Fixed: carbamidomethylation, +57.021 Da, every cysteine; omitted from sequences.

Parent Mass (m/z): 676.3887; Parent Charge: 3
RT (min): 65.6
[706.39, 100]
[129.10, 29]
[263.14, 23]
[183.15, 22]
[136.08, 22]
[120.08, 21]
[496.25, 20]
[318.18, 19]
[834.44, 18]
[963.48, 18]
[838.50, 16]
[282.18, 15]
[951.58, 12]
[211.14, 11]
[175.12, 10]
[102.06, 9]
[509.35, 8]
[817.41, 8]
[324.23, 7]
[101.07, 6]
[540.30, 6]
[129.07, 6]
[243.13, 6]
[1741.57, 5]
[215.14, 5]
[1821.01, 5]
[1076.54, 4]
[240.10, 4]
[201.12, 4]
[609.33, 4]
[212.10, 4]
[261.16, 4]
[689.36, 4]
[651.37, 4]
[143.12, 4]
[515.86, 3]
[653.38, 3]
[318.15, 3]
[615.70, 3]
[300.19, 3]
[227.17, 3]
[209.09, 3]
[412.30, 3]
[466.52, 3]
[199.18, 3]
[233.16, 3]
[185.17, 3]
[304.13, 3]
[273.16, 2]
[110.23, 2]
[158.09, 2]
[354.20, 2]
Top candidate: GLKPIITDLLEQPIGTYR
P(correct): 99%
Modifications: none; Theoretical neutral mass: 2026.1463 Da; Share of listed intensity explained: 66%; Bonds covered: 9 of 17; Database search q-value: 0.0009; From protein: NHL repeat-containing protein (TPE_1926, S5ZVR2); Protein positions: 633-650; Neutral mass: 2026.144 Da; Residues whose order the peaks leave open: G1-I5, I6-D8, G15-Y17
Fragment annotation:
[706.39, 100] (y6)
[129.10, 29] (n/a)
[263.14, 23] (n/a)
[183.15, 22] (internal PI-28)
[136.08, 22] (immonium Y)
[120.08, 21] (n/a)
[496.25, 20] (y4)
[318.18, 19] (n/a)
[834.44, 18] (y7)
[963.48, 18] (y8)
[838.50, 16] (b8)
[282.18, 15] (b3-17)
[951.58, 12] (b9)
[211.14, 11] (internal PI)
[175.12, 10] (y1)
[102.06, 9] (immonium E)
[509.35, 8] (b5)
[817.41, 8] (y7-17)
[324.23, 7] (internal PII)
[101.07, 6] (immonium Q)
[540.30, 6] (internal PIITD)
[129.07, 6] (n/a)
[243.13, 6] (internal LE)
[1741.57, 5] (n/a)
[215.14, 5] (n/a)
[1821.01, 5] (n/a)
[1076.54, 4] (n/a)
[240.10, 4] (n/a)
[201.12, 4] (n/a)
[609.33, 4] (y5)
[212.10, 4] (n/a)
[261.16, 4] (n/a)
[689.36, 4] (y6-17)
[651.37, 4] (n/a)
[143.12, 4] (a2)
[515.86, 3] (n/a)
[653.38, 3] (internal PIITDL)
[318.15, 3] (n/a)
[615.70, 3] (n/a)
[300.19, 3] (n/a)
[227.17, 3] (internal II)
[209.09, 3] (n/a)
[412.30, 3] (n/a)
[466.52, 3] (n/a)
[199.18, 3] (internal II-28)
[233.16, 3] (n/a)
[185.17, 3] (n/a)
[304.13, 3] (n/a)
[273.16, 2] (n/a)
[110.23, 2] (n/a)
[158.09, 2] (y1-17)
[354.20, 2] (n/a)

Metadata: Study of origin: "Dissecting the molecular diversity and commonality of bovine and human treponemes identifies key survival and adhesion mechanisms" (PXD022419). The sample: organism: Treponema pedis; material: cell pellet. Proteolysis: trypsin. Instrument: Q Exactive.